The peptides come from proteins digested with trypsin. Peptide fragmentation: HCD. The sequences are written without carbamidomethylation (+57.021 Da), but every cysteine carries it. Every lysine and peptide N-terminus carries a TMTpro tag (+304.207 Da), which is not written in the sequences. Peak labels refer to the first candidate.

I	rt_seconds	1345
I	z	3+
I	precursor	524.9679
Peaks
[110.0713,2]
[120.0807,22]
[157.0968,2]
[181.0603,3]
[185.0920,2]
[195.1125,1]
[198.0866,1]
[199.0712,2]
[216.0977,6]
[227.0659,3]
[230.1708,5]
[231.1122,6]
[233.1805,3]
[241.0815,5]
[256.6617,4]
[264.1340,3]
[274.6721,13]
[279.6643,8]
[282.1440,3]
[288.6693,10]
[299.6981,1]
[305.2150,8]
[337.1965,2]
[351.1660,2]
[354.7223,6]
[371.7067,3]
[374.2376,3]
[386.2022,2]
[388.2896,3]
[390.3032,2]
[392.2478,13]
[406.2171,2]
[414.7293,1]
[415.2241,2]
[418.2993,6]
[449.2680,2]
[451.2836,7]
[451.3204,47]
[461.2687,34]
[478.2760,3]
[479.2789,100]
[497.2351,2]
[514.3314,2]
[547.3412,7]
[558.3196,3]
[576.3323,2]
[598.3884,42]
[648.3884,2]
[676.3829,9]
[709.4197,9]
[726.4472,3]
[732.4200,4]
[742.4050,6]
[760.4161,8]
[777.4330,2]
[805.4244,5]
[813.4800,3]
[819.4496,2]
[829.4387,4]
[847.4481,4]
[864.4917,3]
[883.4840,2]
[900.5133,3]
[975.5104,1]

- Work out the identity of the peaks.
  y1 +K 451.3204 | y2 +F 598.3884 | y2 2+ 299.6981 | y3 +Q 726.4472 | y4 +S 813.4800 | y5 +S 900.5133 | b1 +S 392.2478 | b2 +S 479.2789 | b3 +P 576.3323 | b5 +PS 760.4161 | b6 +S 847.4481 | b7 +Q 975.5104 | y3-NH3 709.4197 | y5-NH3 883.4840 | b2-H2O 461.2687 | b3-H2O 558.3196 | b5-H2O 742.4050 | b6-H2O 829.4387 | a2 451.2836 | a5 732.4200 | a6 819.4496 | int. SP-CO 157.0968 | int. SP 185.0920 | int. PP 195.1125 | int. SQ-H2O 198.0866 | int. SQ 216.0977 | int. SPP-H2O 264.1340 | int. SPP 282.1440 | int. PPSSQ 497.2351 | imm. F 120.0807 | whole tag 305.2150

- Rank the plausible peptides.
  SSPPSSQFK
Posterior probability: 99%

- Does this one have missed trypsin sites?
  No, none.

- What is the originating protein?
  Arginyl-tRNA--protein transferase 1 (ATE1, O95260), residues 277 to 285.

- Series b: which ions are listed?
  b1, b2, b3, b5, b6 and b7.